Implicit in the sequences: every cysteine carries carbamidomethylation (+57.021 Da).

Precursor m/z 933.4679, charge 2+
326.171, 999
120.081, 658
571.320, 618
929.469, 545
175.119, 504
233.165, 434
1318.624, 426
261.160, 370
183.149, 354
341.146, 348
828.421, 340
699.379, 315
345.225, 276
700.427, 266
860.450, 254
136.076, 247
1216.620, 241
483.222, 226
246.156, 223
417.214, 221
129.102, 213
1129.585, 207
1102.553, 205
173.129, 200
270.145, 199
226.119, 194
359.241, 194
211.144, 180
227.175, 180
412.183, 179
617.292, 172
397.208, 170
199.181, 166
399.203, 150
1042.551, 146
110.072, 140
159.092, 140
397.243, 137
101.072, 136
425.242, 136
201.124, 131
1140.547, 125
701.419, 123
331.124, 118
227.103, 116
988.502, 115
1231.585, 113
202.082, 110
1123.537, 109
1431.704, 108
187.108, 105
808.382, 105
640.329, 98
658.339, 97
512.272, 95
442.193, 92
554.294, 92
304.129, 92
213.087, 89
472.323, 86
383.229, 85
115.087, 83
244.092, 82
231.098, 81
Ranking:
* LFSSISENQCPMLLAR	very strong, 99%
Elemental formula: C80H132N22O25S2; Calculated mass: 1864.9175 Da; Matched intensity: 30%; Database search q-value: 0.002; Cleavage: one end was not made by the enzyme; Stretches of unproven order: L1-F2, C10-M12
Ions assigned:
326.171, 999 "unassigned"
120.081, 658 "imm. F"
571.320, 618 "unassigned"
929.469, 545 "unassigned"
175.119, 504 "y1"
233.165, 434 "a2"
1318.624, 426 "y11"
261.160, 370 "b2"
183.149, 354 "unassigned"
341.146, 348 "unassigned"
828.421, 340 "unassigned"
699.379, 315 "unassigned"
345.225, 276 "unassigned"
700.427, 266 "unassigned"
860.450, 254 "y7"
136.076, 247 "unassigned"
1216.620, 241 "unassigned"
483.222, 226 "unassigned"
246.156, 223 "y2"
417.214, 221 "b4-H2O"
129.102, 213 "unassigned"
1129.585, 207 "unassigned"
1102.553, 205 "y9"
173.129, 200 "unassigned"
270.145, 199 "unassigned"
226.119, 194 "unassigned"
359.241, 194 "y3"
211.144, 180 "unassigned"
227.175, 180 "unassigned"
412.183, 179 "unassigned"
617.292, 172 "unassigned"
397.208, 170 "unassigned"
199.181, 166 "unassigned"
399.203, 150 "unassigned"
1042.551, 146 "unassigned"
110.072, 140 "unassigned"
159.092, 140 "unassigned"
397.243, 137 "unassigned"
101.072, 136 "imm. Q"
425.242, 136 "unassigned"
201.124, 131 "unassigned"
1140.547, 125 "unassigned"
701.419, 123 "unassigned"
331.124, 118 "int(SEN)"
227.103, 116 "unassigned"
988.502, 115 "y8"
1231.585, 113 "y10"
202.082, 110 "unassigned"
1123.537, 109 "unassigned"
1431.704, 108 "y12"
187.108, 105 "unassigned"
808.382, 105 "unassigned"
640.329, 98 "unassigned"
658.339, 97 "unassigned"
512.272, 95 "unassigned"
442.193, 92 "unassigned"
554.294, 92 "unassigned"
304.129, 92 "unassigned"
213.087, 89 "unassigned"
472.323, 86 "y4"
383.229, 85 "unassigned"
115.087, 83 "unassigned"
244.092, 82 "unassigned"
231.098, 81 "unassigned"

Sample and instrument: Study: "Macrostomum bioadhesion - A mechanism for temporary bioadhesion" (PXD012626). Sample origin: Macrostomum lignano. The sample: strain: DV1. Protein digestion was performed with trypsin. Fragmentation was carried out by HCD, with Q Exactive as the instrument.